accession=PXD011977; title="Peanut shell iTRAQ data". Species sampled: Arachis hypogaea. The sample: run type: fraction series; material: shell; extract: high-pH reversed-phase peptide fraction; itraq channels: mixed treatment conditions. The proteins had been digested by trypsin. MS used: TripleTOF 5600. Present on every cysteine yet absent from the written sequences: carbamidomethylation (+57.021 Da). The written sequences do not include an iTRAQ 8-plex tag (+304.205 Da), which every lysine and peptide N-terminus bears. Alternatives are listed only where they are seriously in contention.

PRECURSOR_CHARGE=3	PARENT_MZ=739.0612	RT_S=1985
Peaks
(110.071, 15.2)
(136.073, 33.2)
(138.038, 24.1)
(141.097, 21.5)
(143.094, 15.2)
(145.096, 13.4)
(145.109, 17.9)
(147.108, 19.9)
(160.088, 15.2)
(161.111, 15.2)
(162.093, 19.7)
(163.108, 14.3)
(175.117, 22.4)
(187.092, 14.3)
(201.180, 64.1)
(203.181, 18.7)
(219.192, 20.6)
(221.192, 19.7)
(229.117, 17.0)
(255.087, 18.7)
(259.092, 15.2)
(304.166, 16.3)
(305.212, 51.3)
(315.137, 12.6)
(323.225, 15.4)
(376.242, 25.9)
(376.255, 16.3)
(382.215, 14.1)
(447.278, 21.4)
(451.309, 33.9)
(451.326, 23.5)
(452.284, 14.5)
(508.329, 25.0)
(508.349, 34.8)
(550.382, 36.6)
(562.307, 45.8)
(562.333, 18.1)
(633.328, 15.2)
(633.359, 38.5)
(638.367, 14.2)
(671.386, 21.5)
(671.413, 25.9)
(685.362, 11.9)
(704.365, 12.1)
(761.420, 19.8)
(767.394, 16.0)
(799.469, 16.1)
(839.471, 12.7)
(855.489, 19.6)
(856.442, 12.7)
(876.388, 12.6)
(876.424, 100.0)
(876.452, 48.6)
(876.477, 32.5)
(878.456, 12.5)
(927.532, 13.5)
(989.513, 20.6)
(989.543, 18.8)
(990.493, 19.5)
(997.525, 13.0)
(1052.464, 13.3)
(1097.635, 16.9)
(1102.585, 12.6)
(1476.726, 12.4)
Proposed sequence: AADAAGDLLDAAGQYGK
Estimated confidence: high, 99%
Formula: C82[13C]14H155N25[15N]2O32
Calculated monoisotopic mass: 2214.1742 Da
Explained intensity: 32%
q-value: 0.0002
Protein match: Nodulin-related protein 1 (Ahy_B03g062506, A0A444ZUV7)
Neutral mass: 2214.162 Da
Labelled peaks:
451.326: y1
508.349: y2
671.413: y3
799.469: y4
927.532: y6
376.255: b1
562.307: b3
633.359: b4
761.420: b6
876.424: b7
989.513: b8
839.471: y5-NH3
876.452: y15-NH3++
136.073: imm Y